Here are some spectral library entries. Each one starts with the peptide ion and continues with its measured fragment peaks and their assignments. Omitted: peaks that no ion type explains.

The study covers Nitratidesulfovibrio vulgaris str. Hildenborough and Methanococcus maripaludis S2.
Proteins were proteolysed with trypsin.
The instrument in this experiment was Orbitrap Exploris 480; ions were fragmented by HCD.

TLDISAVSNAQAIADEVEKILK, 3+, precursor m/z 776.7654
101.071  62 = Q immonium, 129.102  69 = y1-H2O+, 130.086  18 = y1-NH3+, 147.113  54 = y1+, 159.077  32 = internal-SA, 187.144  1000 = y3++,
200.103  19 = internal-AQ, 201.124  159 = internal-IS, 202.082  24 = internal-SN, 215.140  350 = b2+, 229.119  91 = internal-LD, 240.135  20 = internal-EK-H2O,
258.145  52 = internal-EK, 260.197  83 = y2+, 273.119  28 = internal-SNA, 298.139  44 = internal-DIS-H2O, 312.156  40 = b3-H2O+, 316.152  46 = internal-DIS,
330.167  763 = b3+, 345.177  19 = internal-SAVS, 373.282  49 = y3+, 387.188  71 = internal-DISA, 401.182  24 = internal-SNAQ, 415.256  87 = a4+,
443.250  42 = b4+, 486.258  40 = internal-EVEK, 501.377  46 = y4+, 630.425  39 = y5+, 700.387  19 = b7+, 714.411  45 = y13++,
729.493  36 = y6+, 771.435  70 = y14++, 806.435  22 = y15-NH3++, 814.948  210 = y15++, 858.538  62 = y7+, 864.485  160 = y16++,
900.002  160 = y17++, 934.505  20 = y18-H2O++, 935.008  64 = y18-NH3++, 943.519  368 = y18++, 973.558  100 = y8+, 1000.062  83 = y19++,
1000.565  117 = y19++ M+1, 1026.581  24 = y9-H2O+, 1044.598  315 = y9+, 1048.562  24 = y20-H2O++, 1049.066  41 = y20-NH3++, 1057.581  245 = y20++,
1082.589  17 = b21-H2O++, 1157.681  210 = y10+, 1228.719  208 = y11+, 1339.759  43 = y12-NH3+, 1356.777  106 = y12+, 1427.816  70 = y13+,
1541.865  38 = y14+, 1628.901  90 = y15+
Assignment confidence: high

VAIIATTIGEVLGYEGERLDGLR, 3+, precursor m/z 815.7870
102.055  93 = E immonium, 136.077  233 = Y immonium, 143.119  251 = a2+, 171.113  565 = b2+, 175.120  173 = y1+, 284.198  1000 = b3+,
298.215  128 = internal-AII, 345.226  674 = y3+, 397.284  145 = b4+, 468.322  103 = b5+, 632.821  82 = y11++, 689.367  126 = y12++,
738.900  159 = y13++, 831.932  769 = y15++, 888.482  498 = y16++, 898.476  93 = y8-NH3+, 938.998  495 = y17++, 939.497  918 = y17++ M+1,
980.512  86 = y18-H2O++, 989.522  700 = y18++, 1016.027  94 = y19-H2O++, 1016.530  391 = y19-NH3++, 1025.051  823 = y19++, 1073.075  161 = y20-NH3++,
1081.595  561 = y20++, 1129.608  121 = y21-NH3++
Assignment confidence: high